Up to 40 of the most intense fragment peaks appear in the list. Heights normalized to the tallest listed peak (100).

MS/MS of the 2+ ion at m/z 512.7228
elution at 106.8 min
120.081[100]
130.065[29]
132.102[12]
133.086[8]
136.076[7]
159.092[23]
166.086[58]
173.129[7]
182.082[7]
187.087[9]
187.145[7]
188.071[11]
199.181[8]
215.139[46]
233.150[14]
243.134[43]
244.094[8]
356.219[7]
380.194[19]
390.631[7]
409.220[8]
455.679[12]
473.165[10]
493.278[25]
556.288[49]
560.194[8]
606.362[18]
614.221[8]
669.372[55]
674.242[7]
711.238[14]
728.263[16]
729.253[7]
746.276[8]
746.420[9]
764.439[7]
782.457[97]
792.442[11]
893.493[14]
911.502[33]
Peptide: NENDSWIF, 0.99
Modifications: none | Elemental formula: C46H61N11O16 | Precursor mass error: +1.2 ppm | Explained intensity: 28% | Bonds covered: 5 of 7 | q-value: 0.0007 | Measured neutral mass: 1023.431 Da
Assignments:
mz,ion
166.09,y1
244.09,b2
473.17,b4
560.19,b5
746.28,b6
728.26,b6-H2O
729.25,b6-NH3
120.08,F immonium
159.09,W immonium

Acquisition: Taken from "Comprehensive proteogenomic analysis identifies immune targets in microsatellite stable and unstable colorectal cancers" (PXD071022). The sample was prepared from Homo sapiens. Experimental condition: material: primary tumor tissue (large intestine); clinical group: colorectal adenocarcinoma; extract: HLA class I peptides (W6/32 immunoprecipitation). A protease was not used on the sample before the peptides were measured. Source instrument: Orbitrap Ascend.